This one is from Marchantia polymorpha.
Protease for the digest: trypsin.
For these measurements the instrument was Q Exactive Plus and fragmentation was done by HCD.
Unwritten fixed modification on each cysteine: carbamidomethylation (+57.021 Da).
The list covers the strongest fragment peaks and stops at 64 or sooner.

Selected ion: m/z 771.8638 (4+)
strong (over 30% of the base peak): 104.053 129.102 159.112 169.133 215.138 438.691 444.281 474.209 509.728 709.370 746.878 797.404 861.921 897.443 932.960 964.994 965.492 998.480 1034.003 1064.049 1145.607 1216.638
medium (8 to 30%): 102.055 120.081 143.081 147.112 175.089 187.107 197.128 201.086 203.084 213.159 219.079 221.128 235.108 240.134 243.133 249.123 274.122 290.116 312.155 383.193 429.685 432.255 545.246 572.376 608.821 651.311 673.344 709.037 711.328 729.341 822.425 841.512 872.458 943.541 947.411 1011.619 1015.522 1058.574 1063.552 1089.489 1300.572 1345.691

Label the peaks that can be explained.
147.112 is y1, 444.281 is y4, 572.376 is y5, 943.541 is y8, 1058.574 is y9, 1145.607 is y10, 1216.638 is y11, 608.821 is y11^2+, 1345.691 is y12, 673.344 is y12^2+, 746.878 is y13^2+, 797.404 is y14^2+, 861.921 is y15^2+, 897.443 is y16^2+, 932.960 is y17^2+, 998.480 is y18^2+, 1034.003 is y19^2+, 729.341 is b7, 438.691 is b8^2+, 947.411 is b9, 474.209 is b9^2+, 509.728 is b10^2+, 1089.489 is b11, 545.246 is b11^2+, 129.102 is y1-H2O, 240.134 is b2-H2O, 711.328 is b7-H2O, 429.685 is b8-H2O^2+, 102.055 is a1, 143.081 is internal AA, 175.089 is internal AM-CO, 201.086 is internal EA, 203.084 is internal AM, 215.138 is internal EL-CO, 219.079 is internal AM(ox), 221.128 is internal TF-CO, 243.133 is internal EL, 249.123 is internal TF, 274.122 is internal AAM, 290.116 is internal AAM(ox), 104.053 is imm M, 120.081 is imm F

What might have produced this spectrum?
EKEEAAAM(ox)AAAMAAETFEASDEELKPSIK
How sure: very strong

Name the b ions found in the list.
b7, b8, b9, b10 and b11.

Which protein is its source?
Letm1 RBD domain-containing protein (AXG93_1923s1750, A0A176VCH6), residues 731 to 759 (not unique: other genes encoding it, 1).